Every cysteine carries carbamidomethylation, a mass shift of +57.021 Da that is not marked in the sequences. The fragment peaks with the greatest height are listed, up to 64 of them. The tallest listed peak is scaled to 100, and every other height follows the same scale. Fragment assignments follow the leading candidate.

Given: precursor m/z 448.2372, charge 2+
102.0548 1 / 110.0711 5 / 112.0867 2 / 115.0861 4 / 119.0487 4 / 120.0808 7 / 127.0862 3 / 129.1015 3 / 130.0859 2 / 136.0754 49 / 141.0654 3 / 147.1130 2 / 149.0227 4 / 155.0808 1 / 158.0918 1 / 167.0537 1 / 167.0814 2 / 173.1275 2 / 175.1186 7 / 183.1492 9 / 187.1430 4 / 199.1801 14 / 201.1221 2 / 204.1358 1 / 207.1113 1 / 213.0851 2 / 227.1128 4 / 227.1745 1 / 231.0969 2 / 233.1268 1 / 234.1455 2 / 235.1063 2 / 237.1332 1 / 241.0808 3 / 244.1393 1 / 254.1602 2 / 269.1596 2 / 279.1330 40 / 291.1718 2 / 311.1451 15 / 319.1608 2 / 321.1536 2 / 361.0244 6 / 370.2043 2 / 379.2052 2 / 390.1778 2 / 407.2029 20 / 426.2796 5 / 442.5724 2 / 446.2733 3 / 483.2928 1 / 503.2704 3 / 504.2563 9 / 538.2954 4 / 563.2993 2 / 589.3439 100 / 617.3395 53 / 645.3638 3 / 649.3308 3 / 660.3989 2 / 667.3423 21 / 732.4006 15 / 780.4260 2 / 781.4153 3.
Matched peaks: y2 at 279.1330; y5 at 645.3638; y6 at 732.4006; b3 at 407.2029; b4 at 504.2563; b5 at 617.3395; b3-NH3 at 390.1778; a3 at 379.2052; a5 at 589.3439; int(SR) at 244.1393; int(RP) at 254.1602; Imm-R-NH3 at 112.0867; Imm-Y at 136.0754
Peptide: YSRPLPY - fairly high
Mods: none; Theoretical neutral mass: 894.4600 Da; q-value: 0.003; Source protein: Trigger factor (tig, A0AA87TGH7); Observed mass: 894.460 Da; Specificity: one end was not made by the enzyme; Order not fixed by the main ion series: P6-Y7

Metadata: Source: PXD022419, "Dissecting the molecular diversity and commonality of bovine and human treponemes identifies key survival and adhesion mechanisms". For digestion, trypsin was used. Data acquired on Q Exactive.